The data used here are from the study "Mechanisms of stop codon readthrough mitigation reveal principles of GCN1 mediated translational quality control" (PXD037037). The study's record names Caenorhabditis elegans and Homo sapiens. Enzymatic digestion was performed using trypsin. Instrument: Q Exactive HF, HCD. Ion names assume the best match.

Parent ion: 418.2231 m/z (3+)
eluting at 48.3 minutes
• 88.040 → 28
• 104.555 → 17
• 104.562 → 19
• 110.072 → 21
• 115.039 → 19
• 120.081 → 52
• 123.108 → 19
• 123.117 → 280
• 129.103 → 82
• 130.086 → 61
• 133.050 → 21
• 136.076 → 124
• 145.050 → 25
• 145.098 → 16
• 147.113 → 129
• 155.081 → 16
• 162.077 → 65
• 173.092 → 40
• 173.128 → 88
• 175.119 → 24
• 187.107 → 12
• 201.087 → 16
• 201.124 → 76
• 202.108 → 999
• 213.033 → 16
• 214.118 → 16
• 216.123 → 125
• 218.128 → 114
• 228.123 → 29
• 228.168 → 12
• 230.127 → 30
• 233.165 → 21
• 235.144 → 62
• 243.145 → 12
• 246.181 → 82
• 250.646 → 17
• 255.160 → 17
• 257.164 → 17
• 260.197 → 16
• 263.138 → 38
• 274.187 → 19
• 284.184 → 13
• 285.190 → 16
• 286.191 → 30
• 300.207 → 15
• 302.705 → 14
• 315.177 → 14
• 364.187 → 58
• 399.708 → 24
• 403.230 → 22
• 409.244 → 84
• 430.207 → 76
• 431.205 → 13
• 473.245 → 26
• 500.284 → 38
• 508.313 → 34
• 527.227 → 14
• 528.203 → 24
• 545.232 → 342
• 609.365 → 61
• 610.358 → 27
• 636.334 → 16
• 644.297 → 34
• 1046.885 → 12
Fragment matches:
* 147.113 = y1+
* 246.181 = y2+
* 409.244 = y3+
* 508.313 = y4+
* 609.365 = y5+
* 315.177 = b3+
* 430.207 = b4+
* 545.232 = b5+
* 644.297 = b6+
* 129.103 = y1-H2O+
* 130.086 = y1-NH3+
* 403.230 = y7-H2O++
* 528.203 = b5-NH3+
* 364.187 = internal-TVY
* 88.040 = imm D
* 136.076 = imm Y
Putative peptide: RTGDDVTVYVK, probability 0.99
Mods: none
Formula: C54H89N15O19
Precursor error: +1.2 ppm
Explained intensity: 32%
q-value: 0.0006
Protein: TransThyretin-Related family domain (CELE_F17E9.4, O61522)
Protein positions: 108-118
Organism: Caenorhabditis elegans